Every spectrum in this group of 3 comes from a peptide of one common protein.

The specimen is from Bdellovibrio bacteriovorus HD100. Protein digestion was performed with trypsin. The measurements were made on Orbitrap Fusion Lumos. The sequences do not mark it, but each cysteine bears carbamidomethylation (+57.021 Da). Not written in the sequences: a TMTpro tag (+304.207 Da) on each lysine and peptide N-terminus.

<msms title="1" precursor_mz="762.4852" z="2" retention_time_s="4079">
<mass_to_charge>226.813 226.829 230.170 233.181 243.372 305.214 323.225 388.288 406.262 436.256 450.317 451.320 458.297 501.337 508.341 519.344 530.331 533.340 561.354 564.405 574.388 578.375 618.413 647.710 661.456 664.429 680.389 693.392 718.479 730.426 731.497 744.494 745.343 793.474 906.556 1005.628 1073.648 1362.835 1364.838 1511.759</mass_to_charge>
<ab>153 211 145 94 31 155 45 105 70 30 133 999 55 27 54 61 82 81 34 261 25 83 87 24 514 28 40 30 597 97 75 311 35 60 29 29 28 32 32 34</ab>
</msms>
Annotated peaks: 451.320 (y1), 680.389 (y3), 793.474 (y4), 906.556 (y5), 1005.628 (y6), 406.262 (b1), 519.344 (b2), 618.413 (b3), 731.497 (b4), 1073.648 (b7), 501.337 (b2-H2O), 305.214 (whole tag)
Top candidate: TIVIINDK
Probability: 0.99

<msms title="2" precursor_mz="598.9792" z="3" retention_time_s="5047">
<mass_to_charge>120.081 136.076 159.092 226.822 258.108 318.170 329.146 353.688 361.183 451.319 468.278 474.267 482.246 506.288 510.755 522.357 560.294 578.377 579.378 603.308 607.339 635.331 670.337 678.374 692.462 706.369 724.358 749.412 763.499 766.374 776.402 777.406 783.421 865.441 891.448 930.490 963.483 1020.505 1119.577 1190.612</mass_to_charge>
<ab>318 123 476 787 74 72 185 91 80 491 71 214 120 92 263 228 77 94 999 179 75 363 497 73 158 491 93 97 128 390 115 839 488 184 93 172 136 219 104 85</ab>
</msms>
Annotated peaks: 361.183 (y3), 474.267 (y4), 603.308 (y5), 766.374 (y6), 865.441 (y7), 468.278 (b1), 670.337 (b3), 783.421 (b4), 930.490 (b5), 120.081 (imm(F)), 136.076 (imm(Y))
Top candidate: YSDLFVYELGER
Probability: 0.99
Likely also present: NSEAAWGVAQEAIAIGAK (4+), giving 451.319 (y1), 506.288 (b2), 522.357 (y2), 579.378 (y3), 635.331 (b3), 692.462 (y4), 706.369 (b4), 763.499 (y5), 777.406 (b5), 963.483 (b6), 1020.505 (b7), 1119.577 (b8), 1190.612 (b9)

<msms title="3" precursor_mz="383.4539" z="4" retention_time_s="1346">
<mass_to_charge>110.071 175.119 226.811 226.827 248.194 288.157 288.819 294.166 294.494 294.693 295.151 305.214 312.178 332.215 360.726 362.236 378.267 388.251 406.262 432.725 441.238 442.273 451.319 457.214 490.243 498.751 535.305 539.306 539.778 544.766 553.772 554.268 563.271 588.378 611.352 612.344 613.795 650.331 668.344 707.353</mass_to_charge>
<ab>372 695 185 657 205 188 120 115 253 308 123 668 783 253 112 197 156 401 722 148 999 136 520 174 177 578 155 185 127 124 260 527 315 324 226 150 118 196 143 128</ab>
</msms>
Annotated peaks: 175.119 (y1), 312.178 (y2), 539.306 (y4), 668.344 (y5), 441.238 (y7²⁺), 294.494 (y7³⁺), 498.751 (y8²⁺), 563.271 (y9²⁺), 406.262 (b1), 535.305 (b2), 650.331 (b3), 707.353 (b4), 553.772 (b7²⁺), 294.166 (y2-H2O), 295.151 (y2-NH3), 432.725 (y7-NH3²⁺), 490.243 (y8-NH3²⁺), 554.268 (y9-H2O²⁺), 544.766 (b7-H2O²⁺), 378.267 (a1), 457.214 (internal GREN), 110.071 (imm(H)), 305.214 (whole tag)
Top candidate: TEDGRENLHR
Probability: 0.99

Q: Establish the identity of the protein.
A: TolB protein (Bd0632, Q6MQ52).

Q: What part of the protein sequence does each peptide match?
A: TIVIINDK (81-88), YSDLFVYELGER (403-414), TEDGRENLHR (491-500).

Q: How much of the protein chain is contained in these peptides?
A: 3%, that is 30 of 984 residues.